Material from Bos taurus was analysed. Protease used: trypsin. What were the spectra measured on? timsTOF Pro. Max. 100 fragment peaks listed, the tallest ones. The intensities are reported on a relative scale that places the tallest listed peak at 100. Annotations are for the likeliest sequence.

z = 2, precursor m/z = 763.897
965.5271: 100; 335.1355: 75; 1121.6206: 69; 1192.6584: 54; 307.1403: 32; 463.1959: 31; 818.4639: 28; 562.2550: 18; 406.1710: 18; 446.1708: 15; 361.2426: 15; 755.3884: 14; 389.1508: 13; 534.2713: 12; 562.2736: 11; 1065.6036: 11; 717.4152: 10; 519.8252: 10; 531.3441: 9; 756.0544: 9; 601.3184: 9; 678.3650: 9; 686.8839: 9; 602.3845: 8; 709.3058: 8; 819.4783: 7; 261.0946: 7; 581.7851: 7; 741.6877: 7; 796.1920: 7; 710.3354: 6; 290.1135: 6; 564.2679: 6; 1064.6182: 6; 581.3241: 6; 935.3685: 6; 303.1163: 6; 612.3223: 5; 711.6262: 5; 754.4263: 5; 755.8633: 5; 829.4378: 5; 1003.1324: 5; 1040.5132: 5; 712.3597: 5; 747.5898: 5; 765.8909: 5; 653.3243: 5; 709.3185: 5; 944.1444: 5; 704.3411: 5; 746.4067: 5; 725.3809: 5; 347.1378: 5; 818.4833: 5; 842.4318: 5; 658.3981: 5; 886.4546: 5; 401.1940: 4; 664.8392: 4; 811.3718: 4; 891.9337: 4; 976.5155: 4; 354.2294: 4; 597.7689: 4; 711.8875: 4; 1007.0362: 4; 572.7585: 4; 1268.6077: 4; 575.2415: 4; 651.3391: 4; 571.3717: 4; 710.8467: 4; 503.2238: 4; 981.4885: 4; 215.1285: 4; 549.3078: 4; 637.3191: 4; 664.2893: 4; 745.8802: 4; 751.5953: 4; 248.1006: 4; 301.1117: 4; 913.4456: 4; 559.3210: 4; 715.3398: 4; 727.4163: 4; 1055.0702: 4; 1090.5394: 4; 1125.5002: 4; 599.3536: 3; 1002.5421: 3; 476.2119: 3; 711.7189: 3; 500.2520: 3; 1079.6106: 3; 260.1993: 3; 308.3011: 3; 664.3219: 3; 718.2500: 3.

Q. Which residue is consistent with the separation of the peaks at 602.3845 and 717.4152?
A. It works out to 115.0307, which fits aspartate (D) (residue mass 115.0269).

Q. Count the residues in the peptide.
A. A total of 14 residues.

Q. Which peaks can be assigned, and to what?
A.
m/z 260.1993: y(2)
m/z 361.2426: y(3)
m/z 531.3441: y(5)
m/z 602.3845: y(6)
m/z 717.4152: y(7)
m/z 818.4639: y(8)
m/z 965.5271: y(9)
m/z 1064.6182: y(10)
m/z 1121.6206: y(11)
m/z 1192.6584: y(12)
m/z 678.3650: y(13) 2+
m/z 335.1355: b(2)
m/z 406.1710: b(3)
m/z 463.1959: b(4)
m/z 562.2550: b(5)
m/z 709.3185: b(6)
m/z 389.1508: b(3)-NH3
m/z 446.1708: b(4)-NH3
m/z 307.1403: a(2)
m/z 534.2713: a(5)
m/z 755.3884: precursor-NH3 2+

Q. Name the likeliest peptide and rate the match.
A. (+57.02)-NYAGVFTDAGLTLK [fairly high, 85%]